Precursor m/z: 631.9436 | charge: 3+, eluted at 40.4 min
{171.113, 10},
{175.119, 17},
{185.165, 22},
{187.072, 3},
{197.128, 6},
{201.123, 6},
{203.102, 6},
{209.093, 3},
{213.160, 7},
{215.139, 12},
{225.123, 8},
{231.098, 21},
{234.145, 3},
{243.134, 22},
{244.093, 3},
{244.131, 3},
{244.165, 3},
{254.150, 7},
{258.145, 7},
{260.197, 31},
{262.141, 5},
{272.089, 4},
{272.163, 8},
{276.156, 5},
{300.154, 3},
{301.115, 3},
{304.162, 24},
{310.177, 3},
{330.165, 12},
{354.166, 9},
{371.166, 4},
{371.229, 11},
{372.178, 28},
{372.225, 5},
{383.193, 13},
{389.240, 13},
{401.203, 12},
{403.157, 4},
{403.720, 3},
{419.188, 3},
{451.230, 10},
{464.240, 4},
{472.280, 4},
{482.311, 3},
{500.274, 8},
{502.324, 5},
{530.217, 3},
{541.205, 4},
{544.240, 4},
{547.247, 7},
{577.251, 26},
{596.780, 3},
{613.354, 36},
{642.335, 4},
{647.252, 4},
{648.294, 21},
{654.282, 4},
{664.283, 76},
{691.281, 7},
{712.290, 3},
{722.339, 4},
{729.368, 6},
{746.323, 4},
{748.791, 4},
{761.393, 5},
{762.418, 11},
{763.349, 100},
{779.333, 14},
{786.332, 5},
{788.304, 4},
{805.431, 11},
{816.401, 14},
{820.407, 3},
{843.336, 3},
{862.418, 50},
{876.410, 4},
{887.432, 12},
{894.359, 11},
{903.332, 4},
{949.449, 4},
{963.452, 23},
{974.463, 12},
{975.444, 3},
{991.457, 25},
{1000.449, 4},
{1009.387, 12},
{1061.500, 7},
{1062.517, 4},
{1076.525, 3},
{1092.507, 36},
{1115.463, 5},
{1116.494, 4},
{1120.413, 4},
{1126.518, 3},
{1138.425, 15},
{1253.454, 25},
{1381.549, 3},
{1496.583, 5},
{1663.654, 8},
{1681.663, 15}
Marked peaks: y1 at 175.119; y2 at 304.162; y3 at 419.188; y4 at 547.247; y5 at 648.294; y6 at 779.333; y7 at 894.359; y8 at 1009.387; y9 at 1138.425; y10 at 1253.454; y11 at 1381.549; y11++ at 691.281; y12 at 1496.583; y12++ at 748.791; y14 at 1681.663; b2 at 213.160; b9 at 1000.449; y4-NH3 at 530.217; y9-H2O at 1120.413; y14-H2O at 1663.654; b3-NH3 at 310.177; a2 at 185.165; int NAD at 301.115
Proposed peptide: LVNADKDEDDMTQDER
Confidence: secure
Mods: none; Chemical formula: C74H120N22O34S; Theoretical neutral mass: 1892.8058 Da; Mass error: +1.7 ppm; Bonds covered: 13 of 15; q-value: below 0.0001; Protein match: Mitochondrial carrier protein (g.8262, A0A1B6GB83); Protein positions: 103-118; Order taken from the database: L1-V2, N3-A4

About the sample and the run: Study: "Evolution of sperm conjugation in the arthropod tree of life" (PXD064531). Sample conditions: organism: Cuerna striata; material: spermatostyles (pooled from several males); extract: SDS-PAGE gel slice, in-gel tryptic digest; fraction: gel slice 4. Protease used: trypsin. Spectrometer: Orbitrap Fusion Lumos.